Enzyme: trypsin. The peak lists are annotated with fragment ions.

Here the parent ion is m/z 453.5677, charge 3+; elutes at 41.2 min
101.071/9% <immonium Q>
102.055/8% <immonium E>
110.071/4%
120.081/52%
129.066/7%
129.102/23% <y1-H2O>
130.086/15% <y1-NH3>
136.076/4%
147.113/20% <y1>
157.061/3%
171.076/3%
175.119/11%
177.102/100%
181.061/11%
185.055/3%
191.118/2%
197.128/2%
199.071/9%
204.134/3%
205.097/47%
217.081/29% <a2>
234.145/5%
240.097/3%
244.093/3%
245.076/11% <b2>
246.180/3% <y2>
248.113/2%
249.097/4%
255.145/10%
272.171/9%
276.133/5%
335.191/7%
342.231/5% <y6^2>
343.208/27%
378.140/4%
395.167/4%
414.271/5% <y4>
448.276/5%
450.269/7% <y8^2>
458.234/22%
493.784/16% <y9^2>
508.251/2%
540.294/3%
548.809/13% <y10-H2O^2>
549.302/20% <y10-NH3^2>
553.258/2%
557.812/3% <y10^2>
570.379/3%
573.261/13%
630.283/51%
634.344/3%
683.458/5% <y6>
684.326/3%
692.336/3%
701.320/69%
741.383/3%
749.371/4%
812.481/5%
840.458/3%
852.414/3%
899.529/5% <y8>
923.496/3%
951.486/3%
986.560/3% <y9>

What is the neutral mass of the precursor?
In daltons, 1357.681, from (m/z − 1.00728) × 3.

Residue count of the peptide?
12 residues long.

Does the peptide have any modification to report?
None to report.

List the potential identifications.
DEQSSELRPAVK
How sure: 0.99

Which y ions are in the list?
y1, y2, y4, y6, y8, y9 and y10.